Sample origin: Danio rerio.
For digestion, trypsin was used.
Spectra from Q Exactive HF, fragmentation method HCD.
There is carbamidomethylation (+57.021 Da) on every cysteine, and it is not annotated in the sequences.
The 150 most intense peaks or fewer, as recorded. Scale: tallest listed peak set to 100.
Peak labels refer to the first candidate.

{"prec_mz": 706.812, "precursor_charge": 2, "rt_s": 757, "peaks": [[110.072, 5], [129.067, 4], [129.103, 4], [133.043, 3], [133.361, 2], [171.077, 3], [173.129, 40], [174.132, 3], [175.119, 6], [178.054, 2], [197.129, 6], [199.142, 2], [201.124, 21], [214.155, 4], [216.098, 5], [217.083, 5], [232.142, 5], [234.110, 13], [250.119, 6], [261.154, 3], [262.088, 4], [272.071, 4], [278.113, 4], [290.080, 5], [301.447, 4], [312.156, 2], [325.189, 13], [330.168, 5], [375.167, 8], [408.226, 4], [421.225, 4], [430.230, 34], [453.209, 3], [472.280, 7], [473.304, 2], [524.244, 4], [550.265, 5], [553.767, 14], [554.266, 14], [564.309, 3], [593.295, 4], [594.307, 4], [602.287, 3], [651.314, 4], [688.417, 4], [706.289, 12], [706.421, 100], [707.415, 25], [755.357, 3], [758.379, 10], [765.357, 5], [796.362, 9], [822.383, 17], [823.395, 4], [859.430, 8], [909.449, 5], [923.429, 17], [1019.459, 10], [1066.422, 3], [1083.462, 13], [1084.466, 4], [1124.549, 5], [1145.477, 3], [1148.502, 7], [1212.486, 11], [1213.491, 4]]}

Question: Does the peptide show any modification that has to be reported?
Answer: Reportable modification: yes; oxidation on M11.

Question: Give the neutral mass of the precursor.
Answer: 1411.609 Da [(m/z − 1.00728) × 2].

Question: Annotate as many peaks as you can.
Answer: 133.043 imm C(cam), 173.129 a2, 174.132 a2 iso1, 175.119 y1, 201.124 b2, 312.156 b3-18, 330.168 b3, 421.225 y3, 453.209 y8-18^2+, 550.265 y4, 651.314 y5, 758.379 y7-64, 765.357 y6, 822.383 y7, 859.430 y8-64, 923.429 y8, 1019.459 y9-64, 1066.422 y9-17, 1083.462 y9, 1084.466 y9 iso1, 1148.502 y10-64, 1212.486 y10, 1213.491 y10 iso1

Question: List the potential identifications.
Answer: SIECTGNTEVM(+15.99)R
Estimated probability: 0.99
Also possible: -

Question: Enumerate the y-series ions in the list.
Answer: y1, y3, y4, y5, y6, y7, y8, y9 and y10.

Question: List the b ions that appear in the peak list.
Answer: b2 and b3.